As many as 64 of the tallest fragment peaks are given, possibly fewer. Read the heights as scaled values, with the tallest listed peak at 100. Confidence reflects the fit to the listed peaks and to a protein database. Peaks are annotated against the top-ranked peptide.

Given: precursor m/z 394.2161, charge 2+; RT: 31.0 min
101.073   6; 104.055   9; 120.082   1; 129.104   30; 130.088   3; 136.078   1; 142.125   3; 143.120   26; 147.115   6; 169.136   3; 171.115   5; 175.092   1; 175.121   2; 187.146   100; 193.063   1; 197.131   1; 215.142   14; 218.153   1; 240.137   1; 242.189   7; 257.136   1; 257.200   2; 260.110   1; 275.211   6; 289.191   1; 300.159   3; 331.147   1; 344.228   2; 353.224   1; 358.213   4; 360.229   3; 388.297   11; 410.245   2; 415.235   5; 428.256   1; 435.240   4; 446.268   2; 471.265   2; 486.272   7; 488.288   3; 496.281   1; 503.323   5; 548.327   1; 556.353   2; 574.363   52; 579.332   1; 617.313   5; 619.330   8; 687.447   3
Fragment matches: 104.055: imm M, 129.104: y1-H2O, 130.088: y1-NH3, 143.120: a2, 147.115: y1, 171.115: b2, 358.213: y4, 415.235: y5, 486.272: y6, 617.313: y7
Ranking:
* GLMAGPGGK | 0.99
Theoretical neutral mass: 786.4058 Da | Error: +15.0 ppm | Cleavages seen: 5 of 8 | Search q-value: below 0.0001 | Observed mass: 786.418 Da

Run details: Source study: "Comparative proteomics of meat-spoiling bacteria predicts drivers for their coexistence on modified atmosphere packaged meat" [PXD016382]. Conditions of this sample: material: bacterial cells; medium: meat simulation medium; time: exponential growth phase. Digestion: trypsin. MS/MS on Q Exactive HF-X, fragmentation by HCD.